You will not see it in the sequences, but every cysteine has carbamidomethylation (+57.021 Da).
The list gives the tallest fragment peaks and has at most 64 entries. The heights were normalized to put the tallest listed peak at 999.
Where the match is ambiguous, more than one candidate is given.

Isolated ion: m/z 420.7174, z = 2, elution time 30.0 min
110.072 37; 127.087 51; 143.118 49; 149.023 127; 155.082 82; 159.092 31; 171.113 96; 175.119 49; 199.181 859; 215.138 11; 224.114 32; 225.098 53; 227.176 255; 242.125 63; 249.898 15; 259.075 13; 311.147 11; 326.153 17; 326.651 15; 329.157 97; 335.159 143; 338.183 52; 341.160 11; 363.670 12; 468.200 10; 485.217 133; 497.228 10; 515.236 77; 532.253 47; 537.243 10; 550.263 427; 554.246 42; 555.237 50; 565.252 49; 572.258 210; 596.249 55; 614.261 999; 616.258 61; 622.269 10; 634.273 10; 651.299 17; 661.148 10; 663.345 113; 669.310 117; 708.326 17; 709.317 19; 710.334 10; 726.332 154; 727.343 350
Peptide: IIEM(ox)YR
Reliability: 75%
Alternatives: LLEM(ox)YR, 20%
Precursor neutral mass: 839.420 Da
Explained peaks, taking the likeliest candidate:
110.072 37 <unassigned>; 127.087 51 <unassigned>; 143.118 49 <unassigned>; 149.023 127 <unassigned>; 155.082 82 <unassigned>; 159.092 31 <unassigned>; 171.113 96 <unassigned>; 175.119 49 <y1>; 199.181 859 <a2>; 215.138 11 <unassigned>; 224.114 32 <unassigned>; 225.098 53 <unassigned>; 227.176 255 <b2>; 242.125 63 <unassigned>; 249.898 15 <unassigned>; 259.075 13 <unassigned>; 311.147 11 <unassigned>; 326.153 17 <unassigned>; 326.651 15 <unassigned>; 329.157 97 <unassigned>; 335.159 143 <unassigned>; 338.183 52 <y2>; 341.160 11 <unassigned>; 363.670 12 <unassigned>; 468.200 10 <unassigned>; 485.217 133 <y3>; 497.228 10 <unassigned>; 515.236 77 <unassigned>; 532.253 47 <unassigned>; 537.243 10 <unassigned>; 550.263 427 <y4-CH4SO>; 554.246 42 <unassigned>; 555.237 50 <unassigned>; 565.252 49 <unassigned>; 572.258 210 <unassigned>; 596.249 55 <y4-H2O>; 614.261 999 <y4>; 616.258 61 <unassigned>; 622.269 10 <unassigned>; 634.273 10 <unassigned>; 651.299 17 <unassigned>; 661.148 10 <unassigned>; 663.345 113 <y5-CH4SO>; 669.310 117 <unassigned>; 708.326 17 <unassigned>; 709.317 19 <unassigned>; 710.334 10 <unassigned>; 726.332 154 <unassigned>; 727.343 350 <y5>

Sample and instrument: The material is from Homo sapiens. Peptides were produced with trypsin as the protease. MS/MS fragmentation: HCD.